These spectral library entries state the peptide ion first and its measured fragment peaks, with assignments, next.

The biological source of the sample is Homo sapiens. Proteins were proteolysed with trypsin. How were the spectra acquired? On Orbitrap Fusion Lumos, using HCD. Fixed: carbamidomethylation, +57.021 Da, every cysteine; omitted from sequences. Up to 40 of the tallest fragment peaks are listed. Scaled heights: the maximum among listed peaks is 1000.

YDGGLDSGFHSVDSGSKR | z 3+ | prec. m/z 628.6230
110.071|52 (immonium H)
119.049|54
129.102|62
136.075|1000 (immonium Y)
147.112|43
175.118|130 (y1)
178.282|278
207.112|59
223.107|42
233.091|174
251.102|380 (a2)
279.097|255 (b2)
343.161|51 (int(DGGL))
486.745|117 (y9++)
504.267|43
534.298|184 (y5)
588.791|74 (y11++)
592.681|44
607.293|85
623.298|55 (y12-H2O++)
632.306|208 (y12++)
649.325|129 (y6)
680.815|53 (y13-H2O++)
689.820|347 (y13++)
732.910|58
746.363|131 (y14++)
748.391|66 (y7)
774.870|98 (y15++)
794.376|123 (y16-H2O++)
803.383|966 (y16++)
812.927|88
835.427|271 (y8)
851.893|85 (y17-H2O++)
852.392|115 (y17-H2O++ iso1)
860.896|561 (y17++)
972.486|201 (y9)
1072.463|47
1073.468|51
1379.616|39
1432.648|38
Confidence in the match: 99%

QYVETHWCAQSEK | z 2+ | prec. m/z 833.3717
129.102|119 (y1-H2O)
130.086|77 (y1-NH3)
147.113|103 (y1)
149.994|73
150.013|250
150.023|121
175.119|63
178.286|123
247.107|64
258.144|66 (y2-H2O)
264.134|186 (a2)
274.118|87 (b2-H2O)
292.129|120 (b2)
355.070|62
363.186|105 (y3)
374.170|115 (b3-NH3)
562.283|92 (y5)
573.752|96 (y9++)
638.273|64 (y10++)
687.810|99 (y11++)
722.314|204 (y6)
741.320|98 (b6-NH3)
769.339|78 (y12++)
783.850|184
785.374|83
792.851|206
793.351|292
797.374|102
815.384|107
815.850|83
824.364|660 (precursor-H2O++)
824.857|1000 (precursor-NH3++)
908.392|333 (y7)
974.878|67
1045.449|243 (y8)
1087.438|72 (b8-NH3)
1146.495|176 (y9)
1158.458|72 (b9-NH3)
1275.536|210 (y10)
1374.613|172 (y11)
Confidence in the match: 99%